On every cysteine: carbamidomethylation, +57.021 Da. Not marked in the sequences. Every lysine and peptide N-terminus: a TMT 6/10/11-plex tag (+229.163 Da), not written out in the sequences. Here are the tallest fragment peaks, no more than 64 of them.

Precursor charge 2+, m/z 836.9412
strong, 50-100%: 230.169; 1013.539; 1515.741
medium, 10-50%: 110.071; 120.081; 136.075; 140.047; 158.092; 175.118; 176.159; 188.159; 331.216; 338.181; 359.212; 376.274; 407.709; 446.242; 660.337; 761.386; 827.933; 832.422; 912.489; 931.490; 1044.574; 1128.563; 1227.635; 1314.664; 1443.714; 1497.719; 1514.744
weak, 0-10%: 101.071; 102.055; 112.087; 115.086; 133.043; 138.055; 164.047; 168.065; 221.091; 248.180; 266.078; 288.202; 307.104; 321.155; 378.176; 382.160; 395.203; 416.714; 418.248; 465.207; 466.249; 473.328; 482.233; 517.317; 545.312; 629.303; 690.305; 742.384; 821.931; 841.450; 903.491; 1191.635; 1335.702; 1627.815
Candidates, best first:
- ESVDTAVLFSGYR: very strong, 99%
Modifications: only the fixed ones; Molecular formula: C72[13C]4H118N17[15N]O24; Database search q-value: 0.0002; Protein: RRM domain-containing protein (NEMVEDRAFT_v1g210983, A7SEF0); Residues: 65-77; Protein's organism: Nematostella vectensis; Observed mass: 1671.868 Da
Ion assignments:
intact tag 230.169
y9 1013.539
b4 660.337
y1 175.118
b7 931.490
b6 832.422
y12 1314.664
b1 359.212
prec-H2O++ 827.933
imm(Y) 136.075
y10 1128.563
a1 331.216
imm(F) 120.081
b2 446.242
b8 1044.574
b5 761.386
y2 338.181
y1-NH3 158.092
y8 912.489
y11 1227.635
b3 545.312
y6 742.384
y2-NH3 321.155
y4 482.233
y4-NH3 465.207
imm(R-NH3) 112.087
a2 418.248
y3-NH3 378.176
b11 1335.702
a3 517.317
b9 1191.635
y5 629.303
y7 841.450
a7 903.491
imm(E) 102.055
y3 395.203
internal-GY 221.091

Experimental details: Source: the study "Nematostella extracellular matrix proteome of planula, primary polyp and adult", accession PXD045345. Sample source (organism): Nematostella vectensis. Recorded for this sample: material: decellularized mesoglea (extracellular matrix). Digestion enzyme: trypsin. Instrument = Q Exactive.